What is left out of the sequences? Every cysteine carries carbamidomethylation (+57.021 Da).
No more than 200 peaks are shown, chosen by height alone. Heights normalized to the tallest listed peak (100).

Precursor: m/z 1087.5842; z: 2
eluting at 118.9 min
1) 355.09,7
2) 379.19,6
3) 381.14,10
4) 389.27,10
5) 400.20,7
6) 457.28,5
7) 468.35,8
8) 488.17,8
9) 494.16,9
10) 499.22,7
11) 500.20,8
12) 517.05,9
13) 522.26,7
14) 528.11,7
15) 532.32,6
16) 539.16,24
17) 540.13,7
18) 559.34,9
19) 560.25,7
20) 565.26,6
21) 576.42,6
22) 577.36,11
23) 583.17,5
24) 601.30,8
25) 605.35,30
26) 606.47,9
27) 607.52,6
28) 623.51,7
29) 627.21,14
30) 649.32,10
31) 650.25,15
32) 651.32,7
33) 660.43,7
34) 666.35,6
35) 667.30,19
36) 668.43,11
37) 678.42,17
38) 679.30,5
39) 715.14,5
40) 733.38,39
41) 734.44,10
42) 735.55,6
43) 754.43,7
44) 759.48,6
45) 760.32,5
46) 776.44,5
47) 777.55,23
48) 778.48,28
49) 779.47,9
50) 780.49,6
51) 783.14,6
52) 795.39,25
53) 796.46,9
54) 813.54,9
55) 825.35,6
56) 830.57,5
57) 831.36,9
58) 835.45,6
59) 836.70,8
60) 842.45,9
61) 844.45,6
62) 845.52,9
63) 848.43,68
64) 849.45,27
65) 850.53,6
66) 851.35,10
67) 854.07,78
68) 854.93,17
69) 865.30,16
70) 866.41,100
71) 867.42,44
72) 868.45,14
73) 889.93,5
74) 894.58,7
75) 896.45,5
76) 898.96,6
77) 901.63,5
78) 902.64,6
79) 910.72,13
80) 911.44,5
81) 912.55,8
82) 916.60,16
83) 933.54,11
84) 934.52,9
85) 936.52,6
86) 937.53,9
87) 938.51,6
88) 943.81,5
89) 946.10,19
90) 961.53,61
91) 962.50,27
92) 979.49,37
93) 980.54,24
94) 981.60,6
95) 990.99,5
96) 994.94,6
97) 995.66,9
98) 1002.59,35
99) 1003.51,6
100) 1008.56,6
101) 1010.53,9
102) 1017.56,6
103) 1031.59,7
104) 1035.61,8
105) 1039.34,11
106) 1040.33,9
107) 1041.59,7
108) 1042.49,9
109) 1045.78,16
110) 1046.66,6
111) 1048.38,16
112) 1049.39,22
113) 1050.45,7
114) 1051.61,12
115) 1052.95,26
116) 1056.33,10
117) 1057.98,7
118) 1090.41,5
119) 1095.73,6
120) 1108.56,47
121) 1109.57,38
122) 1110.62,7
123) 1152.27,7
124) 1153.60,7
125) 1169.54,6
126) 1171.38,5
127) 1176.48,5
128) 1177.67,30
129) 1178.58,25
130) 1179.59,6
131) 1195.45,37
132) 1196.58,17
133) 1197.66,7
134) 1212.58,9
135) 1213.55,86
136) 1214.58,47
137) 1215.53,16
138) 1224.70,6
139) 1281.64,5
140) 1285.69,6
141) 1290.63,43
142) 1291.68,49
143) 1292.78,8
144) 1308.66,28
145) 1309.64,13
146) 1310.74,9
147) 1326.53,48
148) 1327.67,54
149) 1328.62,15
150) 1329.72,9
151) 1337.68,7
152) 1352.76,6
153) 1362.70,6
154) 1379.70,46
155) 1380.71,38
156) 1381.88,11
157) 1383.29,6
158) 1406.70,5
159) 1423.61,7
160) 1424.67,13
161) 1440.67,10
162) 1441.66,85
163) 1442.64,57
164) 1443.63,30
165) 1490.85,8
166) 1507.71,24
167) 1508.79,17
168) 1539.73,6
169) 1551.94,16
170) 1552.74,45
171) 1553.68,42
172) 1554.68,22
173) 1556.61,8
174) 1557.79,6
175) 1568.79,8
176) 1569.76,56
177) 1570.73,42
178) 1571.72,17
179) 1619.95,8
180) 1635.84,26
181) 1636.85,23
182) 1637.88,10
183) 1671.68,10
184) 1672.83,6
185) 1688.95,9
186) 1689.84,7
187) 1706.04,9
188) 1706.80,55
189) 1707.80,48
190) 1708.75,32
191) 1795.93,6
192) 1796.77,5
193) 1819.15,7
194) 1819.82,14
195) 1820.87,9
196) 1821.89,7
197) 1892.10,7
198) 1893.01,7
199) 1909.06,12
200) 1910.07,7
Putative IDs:
* AVLALHQDLFSLAQQCIDK[Label:2H(4)] | 99%
Modifications: a SILAC label on K19; Formula: C96H152[2H]4N26O29S; Precursor error: +1.6 ppm; Matched intensity: 56%; Bonds covered: 15 of 18; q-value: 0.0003; Source protein: Serine/threonine-protein kinase mTOR (MTOR, P42345); Taxon: Homo sapiens; Precursor neutral mass: 2173.154 Da; Residues whose order the peaks leave open: A1-V2, L3-A4, D18-K19
What each peak is: 355.09: b(4) | 379.19: y(3) | 468.35: b(5) | 522.26: y(4)-NH3 | 539.16: y(4) | 540.13: y(4) M+1 | 577.36: a(6) | 605.35: b(6) | 606.47: b(6) M+1 | 649.32: y(5)-H2O | 650.25: y(5)-NH3 | 651.32: y(5)-NH3 M+1 | 667.30: y(5) | 733.38: b(7) | 734.44: b(7) M+1 | 795.39: y(6) | 796.46: y(6) M+1 | 831.36: b(8)-NH3 | 848.43: b(8) | 849.45: b(8) M+1 | 854.07: y(14)++ | 866.41: y(7) | 867.42: y(7) M+1 | 933.54: a(9) | 946.10: y(16)++ or b(17)-H2O++ | 961.53: b(9) | 962.50: b(9) M+1 | 979.49: y(8) | 980.54: y(8) M+1 | 1002.59: y(17)++ | 1108.56: b(10) | 1109.57: b(10) M+1 | 1195.45: b(11) | 1213.55: y(10) | 1214.58: y(10) M+1 | 1290.63: b(12)-H2O | 1291.68: b(12)-NH3 | 1292.78: b(12)-NH3 M+1 | 1308.66: b(12) | 1326.53: y(11) | 1362.70: b(13)-NH3 | 1379.70: b(13) | 1380.71: b(13) M+1 | 1423.61: y(12)-H2O | 1424.67: y(12)-NH3 | 1441.66: y(12) | 1442.64: y(12) M+1 | 1507.71: b(14) | 1508.79: b(14) M+1 | 1569.76: y(13) | 1570.73: y(13) M+1 | 1635.84: b(15) | 1636.85: b(15) M+1 | 1706.80: y(14) | 1707.80: y(14) M+1 | 1795.93: b(16) | 1796.77: b(16) M+1 | 1819.82: y(15) | 1820.87: y(15) M+1 | 1909.06: b(17) | 1910.07: b(17) M+1

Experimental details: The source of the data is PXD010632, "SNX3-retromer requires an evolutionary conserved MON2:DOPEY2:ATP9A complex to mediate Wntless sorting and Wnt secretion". Derived from Homo sapiens. Peptides were generated by digestion with trypsin. The fragmentation method was CID, and the measurements were made on LTQ Orbitrap Velos. Low-resolution MS/MS; allow 0.5 m/z on fragment masses.